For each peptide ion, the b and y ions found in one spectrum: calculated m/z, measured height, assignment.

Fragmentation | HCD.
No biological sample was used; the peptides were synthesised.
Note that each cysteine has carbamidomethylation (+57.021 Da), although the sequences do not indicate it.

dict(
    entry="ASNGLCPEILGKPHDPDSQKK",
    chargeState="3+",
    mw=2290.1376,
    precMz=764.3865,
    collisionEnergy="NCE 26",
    mz_values=np.array([147.113, 159.076, 275.208, 330.141, 443.225, 490.298, 526.262, 590.309, 603.255, 618.820, 675.362, 702.378, 731.904, 795.391, 844.952, 901.431, 924.967, 954.464, 981.509, 1010.020, 1051.517, 1067.042, 1073.023, 1236.633]),
    intensity_values=np.array([29, 45, 19, 95, 80, 56, 64, 16, 51, 59, 53, 186, 46, 17, 1000, 32, 759, 21, 99, 292, 127, 93, 34, 32]),
    ion=["y_1", "b_2", "y_2", "b_4", "b_5", "y_4", "y_9^2", "y_10^2", "b_6", "y_11^2", "y_12^2", "y_6", "y_13^2", "b_15^2", "y_15^2", "b_17^2", "y_16^2", "y_8", "y_17^2", "y_18^2", "y_9", "y_19^2", "b_20^2", "y_11"]
)

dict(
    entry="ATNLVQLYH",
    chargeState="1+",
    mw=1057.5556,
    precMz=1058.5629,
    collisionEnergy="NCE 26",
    mz_values=np.array([156.077, 287.135, 319.140, 400.219, 432.224, 499.287, 560.283, 627.346, 659.351, 740.430, 886.478, 903.493]),
    intensity_values=np.array([254, 111, 328, 455, 489, 534, 621, 459, 320, 1000, 381, 714]),
    ion=["y_1", "b_3", "y_2", "b_4", "y_3", "b_5", "y_4", "b_6", "y_5", "b_7", "y_7", "b_8"]
)

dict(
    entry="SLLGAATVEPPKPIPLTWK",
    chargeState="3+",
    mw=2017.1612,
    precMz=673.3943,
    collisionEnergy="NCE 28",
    mz_values=np.array([147.113, 201.123, 314.207, 333.192, 371.229, 434.240, 442.266, 513.303, 588.861, 644.377, 653.382, 702.916, 753.440, 788.958, 824.477, 852.988, 909.530, 1176.714, 1305.757]),
    intensity_values=np.array([120, 1000, 205, 107, 85, 66, 52, 64, 313, 174, 52, 54, 189, 396, 210, 935, 523, 254, 53]),
    ion=["y_1", "b_2", "b_3", "y_2", "b_4", "y_3", "b_5", "b_6", "y_10^2", "y_5", "y_11^2", "y_12^2", "y_13^2", "y_14^2", "y_15^2", "y_16^2", "y_17^2", "y_10", "y_11"]
)

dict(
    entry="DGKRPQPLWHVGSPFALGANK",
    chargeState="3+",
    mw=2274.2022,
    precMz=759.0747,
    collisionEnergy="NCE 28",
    mz_values=np.array([147.113, 261.156, 332.193, 389.214, 502.298, 539.793, 599.322, 608.323, 657.857, 686.368, 692.362, 729.884, 817.457, 851.944, 887.463, 892.500, 904.489, 944.005, 961.510, 972.516, 1008.034, 1060.579, 1065.056, 1078.579]),
    intensity_values=np.array([438, 152, 64, 221, 118, 136, 381, 1000, 812, 238, 106, 225, 257, 113, 438, 150, 112, 190, 964, 180, 246, 361, 123, 311]),
    ion=["y_1", "y_2", "y_3", "y_4", "y_5", "b_9^2", "y_12^2", "b_10^2", "b_11^2", "b_12^2", "y_13^2", "b_13^2", "y_8", "b_15^2", "b_16^2", "b_8", "y_9", "b_17^2", "y_10", "b_18^2", "b_19^2", "y_11", "b_20^2", "b_9"]
)

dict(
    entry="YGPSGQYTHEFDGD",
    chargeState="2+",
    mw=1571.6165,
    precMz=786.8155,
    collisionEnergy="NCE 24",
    mz_values=np.array([134.045, 221.092, 306.093, 405.177, 453.162, 590.257, 634.273, 676.773, 691.786, 705.284, 719.263, 720.297, 820.311, 983.374, 1120.469, 1168.454, 1255.486, 1267.538, 1409.560]),
    intensity_values=np.array([35, 75, 93, 46, 45, 73, 68, 1000, 350, 252, 88, 48, 100, 113, 72, 113, 86, 60, 55]),
    ion=["y_1", "b_2", "y_3", "b_4", "y_4", "b_6", "b_11^2", "y_12^2", "b_12^2", "y_13^2", "y_6", "b_13^2", "y_7", "y_8", "b_10", "y_10", "y_11", "b_11", "y_13"]
)

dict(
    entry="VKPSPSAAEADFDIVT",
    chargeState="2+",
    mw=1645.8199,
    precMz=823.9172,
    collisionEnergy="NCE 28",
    mz_values=np.array([120.066, 219.134, 228.171, 332.218, 412.255, 434.232, 469.751, 527.264, 596.340, 600.798, 658.312, 667.377, 714.854, 738.414, 764.388, 867.457, 938.494, 1053.521, 1200.589, 1235.579, 1315.616, 1419.664, 1428.701, 1527.769]),
    intensity_values=np.array([27, 272, 214, 10, 15, 8, 8, 93, 14, 25, 1000, 40, 181, 52, 57, 83, 65, 115, 37, 7, 550, 31, 262, 10]),
    ion=["y_1", "y_2", "b_2", "y_3", "b_4", "b_9^2", "b_10^2", "b_11^2", "b_6", "b_12^2", "b_13^2", "b_7", "b_14^2", "b_8", "b_15^2", "b_9", "b_10", "b_11", "b_12", "y_12", "b_13", "y_14", "b_14", "b_15"]
)

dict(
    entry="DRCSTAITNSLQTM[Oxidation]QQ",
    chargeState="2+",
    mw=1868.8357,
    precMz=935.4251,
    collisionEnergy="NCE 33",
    mz_values=np.array([147.076, 272.135, 275.135, 422.170, 432.166, 453.211, 510.232, 519.198, 523.218, 553.748, 610.290, 620.246, 651.277, 691.283, 724.844, 764.361, 804.367, 851.393, 862.391, 905.415, 965.436, 1019.457, 1066.483, 1106.490, 1219.574, 1347.632, 1448.680]),
    intensity_values=np.array([214, 85, 551, 448, 60, 30, 18, 67, 347, 103, 38, 142, 93, 514, 55, 44, 1000, 33, 26, 289, 26, 307, 26, 250, 304, 320, 57]),
    ion=["y_1", "b_2", "y_2", "y_3", "b_3", "b_8^2", "b_9^2", "b_4", "y_4", "b_10^2", "b_11^2", "b_5", "y_5", "b_6", "b_13^2", "y_6", "b_7", "y_7", "b_15^2", "b_8", "y_8", "b_9", "y_9", "b_10", "b_11", "b_12", "b_13"]
)

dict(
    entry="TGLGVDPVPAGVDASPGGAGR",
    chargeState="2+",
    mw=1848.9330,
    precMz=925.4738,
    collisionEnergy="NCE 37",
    mz_values=np.array([159.076, 175.119, 232.140, 272.160, 303.178, 329.182, 360.199, 417.220, 428.250, 514.273, 543.277, 556.278, 601.305, 640.330, 654.339, 672.342, 739.398, 787.369, 886.438, 943.459, 1014.496, 1111.549, 1210.617, 1307.670, 1422.697, 1578.787]),
    intensity_values=np.array([99, 69, 32, 130, 23, 225, 37, 33, 83, 313, 84, 81, 137, 36, 28, 714, 32, 166, 29, 164, 92, 1000, 51, 555, 88, 11]),
    ion=["b_2", "y_1", "y_2", "b_3", "y_3", "b_4", "y_4", "y_5", "b_5", "y_6", "b_6", "y_13^2", "y_7", "b_7", "y_15^2", "y_8", "b_8", "y_9", "y_10", "y_11", "y_12", "y_13", "y_14", "y_15", "y_16", "y_18"]
)

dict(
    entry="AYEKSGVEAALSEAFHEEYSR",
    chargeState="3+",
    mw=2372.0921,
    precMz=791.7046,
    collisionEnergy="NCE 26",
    mz_values=np.array([175.119, 235.108, 262.151, 364.150, 410.683, 425.214, 432.709, 468.227, 484.217, 492.245, 503.746, 519.736, 554.257, 560.288, 579.277, 584.257, 603.804, 627.773, 636.299, 683.299, 684.315, 703.844, 719.833, 735.367, 755.352, 777.378, 819.873, 820.358, 845.907, 864.410, 869.408, 897.918, 910.429, 935.447, 941.434, 967.427, 974.950, 1005.482, 1006.484, 1038.464, 1056.481, 1070.003, 1167.506, 1254.539, 1367.623, 1406.680, 1438.660]),
    intensity_values=np.array([81, 370, 65, 191, 182, 105, 23, 150, 131, 100, 142, 161, 120, 70, 118, 46, 59, 219, 45, 311, 198, 94, 108, 144, 120, 57, 213, 642, 98, 78, 121, 437, 81, 87, 1000, 269, 64, 331, 375, 177, 23, 210, 99, 270, 60, 20, 27]),
    ion=["y_1", "b_2", "y_2", "b_3", "y_6^2", "y_3", "b_8^2", "b_9^2", "y_7^2", "b_4", "b_10^2", "y_8^2", "y_4", "b_11^2", "b_5", "y_9^2", "b_12^2", "y_10^2", "b_6", "y_5", "y_11^2", "b_14^2", "y_12^2", "b_7", "y_13^2", "b_15^2", "y_14^2", "y_6", "b_16^2", "b_8", "y_15^2", "y_16^2", "b_17^2", "b_9", "y_17^2", "y_7", "b_18^2", "y_18^2", "b_10", "y_8", "b_19^2", "y_19^2", "y_9", "y_10", "y_11", "b_14", "y_12"]
)